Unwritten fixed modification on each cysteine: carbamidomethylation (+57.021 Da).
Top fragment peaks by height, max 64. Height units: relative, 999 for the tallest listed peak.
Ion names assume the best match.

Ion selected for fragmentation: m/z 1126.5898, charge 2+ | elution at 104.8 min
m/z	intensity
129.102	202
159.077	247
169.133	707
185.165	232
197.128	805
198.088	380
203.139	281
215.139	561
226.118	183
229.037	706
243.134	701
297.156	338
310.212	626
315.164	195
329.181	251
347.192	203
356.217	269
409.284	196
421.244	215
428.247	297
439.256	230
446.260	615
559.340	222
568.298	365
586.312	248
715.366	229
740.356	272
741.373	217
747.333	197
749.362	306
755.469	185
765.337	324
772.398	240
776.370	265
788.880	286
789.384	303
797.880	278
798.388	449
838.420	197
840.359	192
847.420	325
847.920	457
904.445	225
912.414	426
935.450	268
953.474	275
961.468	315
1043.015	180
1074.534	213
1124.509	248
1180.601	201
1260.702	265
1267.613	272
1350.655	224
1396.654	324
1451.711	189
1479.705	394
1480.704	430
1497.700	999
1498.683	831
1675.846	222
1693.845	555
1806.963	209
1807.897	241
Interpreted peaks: y2 at 203.14, y4 at 347.19, y5 at 446.26, y6 at 559.34, y8 at 755.47, b2 at 243.13, b3 at 356.22, b5 at 586.31, b8 at 953.47, b11 at 1267.61, b12 at 1396.65, b13 at 1497.70, b13++ at 749.36, b14++ at 797.88, b15 at 1693.85, b15++ at 847.42, y4-H2O at 329.18, y5-H2O at 428.25, b4-H2O at 439.26, b5-H2O at 568.30, b6-H2O at 715.37, b7-H2O at 772.40, b8-H2O at 935.45, b13-H2O at 1479.71, b13-NH3 at 1480.70, b13-H2O++ at 740.36, b14-H2O++ at 788.88, b14-NH3++ at 789.38, b15-H2O at 1675.85, b15-H2O++ at 838.42, a2 at 215.14, internal-SA at 159.08, internal-PV-CO at 169.13, internal-PV at 197.13, internal-KGE-H2O at 297.16, internal-PVI at 310.21, internal-KGE at 315.16, b14++ 13C at 798.39, b15++ 13C at 847.92
Match: ELLTEFGYKGEETPVIVGSAL [firm]
Molecular formula: C103H162N22O34
Calculated mass: 2251.1624 Da
Precursor error: +1.2 ppm
Backbone bonds with an ion: 12 of 20
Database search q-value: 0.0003
From protein: Elongation factor Tu, mitochondrial (TUFM, P49411)
Residues: 204-224
Organism: Homo sapiens
Observed mass: 2251.165 Da
Termini: one end was not made by the enzyme
Residues whose order the peaks leave open: E1-L2, T4-E5, F6-Y8, K9-E11, G18-S19, A20-L21

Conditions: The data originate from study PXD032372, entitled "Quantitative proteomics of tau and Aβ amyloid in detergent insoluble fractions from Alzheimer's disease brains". Source species: Homo sapiens. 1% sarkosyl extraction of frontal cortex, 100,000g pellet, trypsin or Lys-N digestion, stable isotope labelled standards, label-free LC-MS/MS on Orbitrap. The protein sample was treated with trypsin for digestion. Tandem mass spectra were obtained on Orbitrap Eclipse by means of HCD fragmentation.